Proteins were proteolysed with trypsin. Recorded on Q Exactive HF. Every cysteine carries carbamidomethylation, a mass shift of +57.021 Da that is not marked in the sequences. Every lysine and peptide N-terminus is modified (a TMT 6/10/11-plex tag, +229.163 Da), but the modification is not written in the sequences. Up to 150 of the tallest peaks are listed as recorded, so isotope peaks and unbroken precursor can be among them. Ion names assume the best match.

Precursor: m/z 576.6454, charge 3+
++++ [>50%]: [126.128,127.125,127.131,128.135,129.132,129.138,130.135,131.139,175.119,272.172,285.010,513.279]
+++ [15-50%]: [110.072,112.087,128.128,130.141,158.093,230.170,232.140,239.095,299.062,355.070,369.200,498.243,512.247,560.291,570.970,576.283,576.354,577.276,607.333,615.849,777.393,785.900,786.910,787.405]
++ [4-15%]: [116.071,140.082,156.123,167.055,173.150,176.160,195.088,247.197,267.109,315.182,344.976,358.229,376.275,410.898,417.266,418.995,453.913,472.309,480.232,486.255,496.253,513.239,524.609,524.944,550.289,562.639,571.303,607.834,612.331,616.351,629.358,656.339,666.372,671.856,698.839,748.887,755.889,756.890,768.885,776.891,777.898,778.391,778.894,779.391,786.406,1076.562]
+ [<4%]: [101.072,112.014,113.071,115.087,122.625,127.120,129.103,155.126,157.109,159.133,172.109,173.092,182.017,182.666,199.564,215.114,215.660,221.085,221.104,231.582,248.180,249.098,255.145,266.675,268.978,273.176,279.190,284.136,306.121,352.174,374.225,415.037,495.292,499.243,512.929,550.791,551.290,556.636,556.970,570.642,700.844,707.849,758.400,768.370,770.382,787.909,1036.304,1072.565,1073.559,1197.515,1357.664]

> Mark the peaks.
175.119 [y1], 232.140 [y2], 369.200 [y3], 498.243 [y4], 550.289 [y7++], 358.229 [b1], 629.358 [b3], 315.182 [b3++], 758.400 [b4], 615.849 [b6++], 157.109 [y1-H2O], 158.093 [y1-NH3], 215.114 [y2-NH3], 352.174 [y3-NH3], 480.232 [y4-H2O], 612.331 [b3-NH3], 607.333 [b6-NH3++], 671.856 [b7-NH3++], 570.642 [precursor-H2O+++], 570.970 [precursor-NH3+++], 101.072 [immonium Q], 110.072 [immonium H], 112.087 [immonium R-NH3], 230.170 [cleaved tag], 126.128 [reporter], 127.120 [reporter], 127.125 [reporter], 127.131 [reporter], 128.128 [reporter], 128.135 [reporter], 129.132 [reporter], 129.138 [reporter], 130.135 [reporter], 130.141 [reporter], 131.139 [reporter], 499.243 [y4 M+1], 550.791 [y7++ M+1], 551.290 [y7++ M+2], 571.303 [precursor-NH3+++ M+1], 607.834 [b6-NH3++ M+1], 616.351 [b6++ M+1]

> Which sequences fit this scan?
QRDEKDEHGR, probability 99%